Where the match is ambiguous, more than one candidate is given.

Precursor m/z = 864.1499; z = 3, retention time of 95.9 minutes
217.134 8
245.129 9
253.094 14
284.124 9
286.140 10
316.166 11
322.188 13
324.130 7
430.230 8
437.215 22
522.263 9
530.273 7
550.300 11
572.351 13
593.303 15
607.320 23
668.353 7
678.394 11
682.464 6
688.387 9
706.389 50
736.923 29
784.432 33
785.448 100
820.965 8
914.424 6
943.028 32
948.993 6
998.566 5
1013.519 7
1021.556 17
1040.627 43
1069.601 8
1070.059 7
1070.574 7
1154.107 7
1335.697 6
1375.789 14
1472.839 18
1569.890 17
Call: IAHDLGVPFAPPPTHPFNPLLALR (probable, 90%)
Modifications: none; Formula: C124H188N32O29; Theoretical neutral mass: 2589.4220 Da; Error: +2.3 ppm; Cleavages seen: 11 of 23; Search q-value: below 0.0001
Assigned peaks: 785.448 (y14++); 706.389 (b7); 1040.627 (y9); 943.028 (y17++); 736.923 (y13++); 607.320 (b6); 437.215 (b4); 1472.839 (y13); 1569.890 (y14); 1021.556 (b10); 1375.789 (y12); 253.094 (int(HD)); 322.188 (b3); 678.394 (a7); 316.166 (int(PFA)); 550.300 (b5); 286.140 (int(DLG)); 245.129 (int(PF)); 820.965 (y15++); 217.134 (int(PF-CO)); 324.130 (int(AHD)); 530.273 (int(PPPTH)); 682.464 (y6)

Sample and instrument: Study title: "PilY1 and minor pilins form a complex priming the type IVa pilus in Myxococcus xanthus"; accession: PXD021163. The sample was taken from Myxococcus xanthus DK 1622. The sample: strain: DK1622 derivative. The enzyme used for digestion was trypsin. Spectra were acquired on Q Exactive.